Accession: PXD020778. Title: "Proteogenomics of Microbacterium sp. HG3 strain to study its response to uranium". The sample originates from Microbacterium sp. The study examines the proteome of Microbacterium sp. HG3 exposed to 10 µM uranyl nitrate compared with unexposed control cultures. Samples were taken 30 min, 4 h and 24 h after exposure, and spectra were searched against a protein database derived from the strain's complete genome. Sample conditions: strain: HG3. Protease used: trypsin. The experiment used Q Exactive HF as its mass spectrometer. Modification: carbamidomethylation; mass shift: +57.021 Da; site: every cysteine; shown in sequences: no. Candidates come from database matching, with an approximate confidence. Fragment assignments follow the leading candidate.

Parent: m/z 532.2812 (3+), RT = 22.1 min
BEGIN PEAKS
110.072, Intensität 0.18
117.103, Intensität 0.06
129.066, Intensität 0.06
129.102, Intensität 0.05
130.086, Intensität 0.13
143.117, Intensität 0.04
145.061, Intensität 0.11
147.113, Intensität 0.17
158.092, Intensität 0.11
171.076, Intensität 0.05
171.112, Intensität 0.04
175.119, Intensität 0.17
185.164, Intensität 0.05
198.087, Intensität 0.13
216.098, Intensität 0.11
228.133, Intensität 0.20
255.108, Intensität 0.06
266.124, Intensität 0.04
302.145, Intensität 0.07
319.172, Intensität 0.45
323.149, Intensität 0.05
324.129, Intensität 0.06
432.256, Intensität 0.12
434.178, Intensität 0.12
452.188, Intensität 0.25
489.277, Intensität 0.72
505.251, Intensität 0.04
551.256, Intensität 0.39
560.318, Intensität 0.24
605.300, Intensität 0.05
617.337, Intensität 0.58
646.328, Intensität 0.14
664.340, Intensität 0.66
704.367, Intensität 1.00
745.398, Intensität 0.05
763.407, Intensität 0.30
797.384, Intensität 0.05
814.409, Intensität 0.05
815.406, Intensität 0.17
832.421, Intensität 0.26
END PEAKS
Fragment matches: [(175.119, "y1"), (319.172, "y3"), (432.256, "y4"), (489.277, "y5"), (560.318, "y6"), (617.337, "y7"), (704.367, "y8"), (832.421, "y9"), (324.129, "b3"), (452.188, "b4"), (551.256, "b5"), (664.340, "b6"), (763.407, "b7"), (158.092, "y1-NH3"), (302.145, "y3-NH3"), (814.409, "y9-H2O"), (815.406, "y9-NH3"), (434.178, "b4-H2O"), (646.328, "b6-H2O"), (745.398, "b7-H2O"), (129.066, "internal-GA"), (143.117, "internal-GL-CO"), (145.061, "internal-SG"), (171.112, "internal-GL"), (198.087, "internal-QS-H2O"), (216.098, "internal-QS"), (228.133, "internal-QV"), (266.124, "internal-HQ"), (110.072, "imm(H)")]
Peptide candidates:
1. EGHQVLVQSGAGLGSR: 0.99
Mods: none
Precursor mass error: -0.3 ppm
Intensity explained: 90%
Bonds covered: 12 of 15
Precursor neutral mass: 1593.822 Da